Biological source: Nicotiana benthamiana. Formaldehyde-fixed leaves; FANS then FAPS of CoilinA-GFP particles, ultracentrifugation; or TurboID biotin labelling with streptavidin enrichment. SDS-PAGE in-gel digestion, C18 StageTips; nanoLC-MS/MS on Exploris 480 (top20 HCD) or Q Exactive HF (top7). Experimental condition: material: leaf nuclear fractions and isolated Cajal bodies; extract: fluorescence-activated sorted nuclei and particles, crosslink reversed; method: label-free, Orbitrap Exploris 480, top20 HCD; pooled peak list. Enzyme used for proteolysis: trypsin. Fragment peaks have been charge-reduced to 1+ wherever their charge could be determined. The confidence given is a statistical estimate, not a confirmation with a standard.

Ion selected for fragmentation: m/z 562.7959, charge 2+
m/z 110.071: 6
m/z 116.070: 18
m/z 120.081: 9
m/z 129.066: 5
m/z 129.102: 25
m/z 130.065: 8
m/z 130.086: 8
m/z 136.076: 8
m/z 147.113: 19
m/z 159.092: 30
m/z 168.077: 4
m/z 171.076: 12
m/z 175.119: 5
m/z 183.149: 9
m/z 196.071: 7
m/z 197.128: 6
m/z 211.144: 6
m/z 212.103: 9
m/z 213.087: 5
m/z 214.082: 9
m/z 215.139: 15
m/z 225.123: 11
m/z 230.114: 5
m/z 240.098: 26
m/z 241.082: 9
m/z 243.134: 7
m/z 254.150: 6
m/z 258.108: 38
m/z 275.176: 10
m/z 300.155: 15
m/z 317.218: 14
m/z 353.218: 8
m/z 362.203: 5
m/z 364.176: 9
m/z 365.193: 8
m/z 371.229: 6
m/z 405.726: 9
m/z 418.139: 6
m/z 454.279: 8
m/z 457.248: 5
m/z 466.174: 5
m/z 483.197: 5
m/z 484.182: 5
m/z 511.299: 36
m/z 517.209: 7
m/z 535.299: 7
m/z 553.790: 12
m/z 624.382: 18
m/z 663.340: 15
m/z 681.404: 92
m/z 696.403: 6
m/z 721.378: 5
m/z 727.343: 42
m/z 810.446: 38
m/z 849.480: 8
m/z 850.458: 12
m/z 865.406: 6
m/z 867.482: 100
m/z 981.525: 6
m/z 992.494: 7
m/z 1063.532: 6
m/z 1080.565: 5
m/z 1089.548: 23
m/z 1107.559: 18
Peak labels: 147.113: y1, 317.218: y3, 454.279: y4, 511.299: y5, 624.382: y6, 681.404: y7, 867.482: y8, 981.525: y9, 258.108: b2, 129.102: y1-H2O, 130.086: y1-NH3, 850.458: y8-NH3, 240.098: b2-H2O, 241.082: b2-NH3, 483.197: b4-H2O, 484.182: b4-NH3, 116.070: a1, 230.114: a2, 553.790: p-H2O++, 365.193: internal GIGH, 110.071: immonium H, 159.092: immonium W
Shortlist:
* (+42.01)-TNWGIGHGLK, favoured, 70%
Precursor neutral mass: 1123.577 Da